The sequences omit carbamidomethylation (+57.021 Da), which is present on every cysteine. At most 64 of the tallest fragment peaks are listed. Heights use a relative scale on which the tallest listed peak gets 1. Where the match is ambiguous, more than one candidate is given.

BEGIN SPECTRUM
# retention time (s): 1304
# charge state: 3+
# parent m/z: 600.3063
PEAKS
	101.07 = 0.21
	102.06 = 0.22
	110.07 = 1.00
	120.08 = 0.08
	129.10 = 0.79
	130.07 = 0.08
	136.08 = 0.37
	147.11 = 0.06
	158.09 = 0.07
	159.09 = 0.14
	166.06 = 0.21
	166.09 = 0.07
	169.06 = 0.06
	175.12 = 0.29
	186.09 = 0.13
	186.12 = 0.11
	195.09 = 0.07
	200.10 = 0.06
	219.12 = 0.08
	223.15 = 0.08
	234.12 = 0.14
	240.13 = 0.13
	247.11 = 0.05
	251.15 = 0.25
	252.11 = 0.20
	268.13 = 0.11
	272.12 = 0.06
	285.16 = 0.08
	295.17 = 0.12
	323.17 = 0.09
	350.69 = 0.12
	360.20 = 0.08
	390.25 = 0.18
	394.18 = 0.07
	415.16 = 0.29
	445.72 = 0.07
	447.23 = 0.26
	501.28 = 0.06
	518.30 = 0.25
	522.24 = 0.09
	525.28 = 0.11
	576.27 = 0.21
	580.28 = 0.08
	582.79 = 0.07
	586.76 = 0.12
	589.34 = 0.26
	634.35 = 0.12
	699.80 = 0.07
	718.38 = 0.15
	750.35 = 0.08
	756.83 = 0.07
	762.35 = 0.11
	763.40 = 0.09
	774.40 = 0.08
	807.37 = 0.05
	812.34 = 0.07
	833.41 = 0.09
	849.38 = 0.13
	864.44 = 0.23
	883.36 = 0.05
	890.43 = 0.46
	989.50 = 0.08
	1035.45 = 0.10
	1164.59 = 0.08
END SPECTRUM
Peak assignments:
immonium H: 110.07
y1: 175.12
y8: 864.44
immonium E: 102.06
immonium Q: 101.07
b2: 252.11
y6: 634.35
y10²⁺: 525.28
b5: 522.24
y7: 763.40
y15²⁺: 774.40
y11: 1164.59
b7: 750.35
y1-NH3: 158.09
y11²⁺: 582.79
b4: 394.18
b8: 807.37
Possible identities:
1. HNAAQIN(+0.98)GKTESSSVVR, probability 99%
Elemental formula: C73H123N25O28 | Calculated monoisotopic mass: 1797.8969 Da | Error: +0.1 ppm | Neutral mass: 1797.897 Da | Order not fixed by the main ion series: H1-N2, S12-V16

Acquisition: Sample species: Homo sapiens. Conditions of this sample: method: strong cation exchange fractionation; extract: strong cation exchange peptide fraction; fraction: SCX fraction X. The protease used was trypsin. Acquired with HCD fragmentation.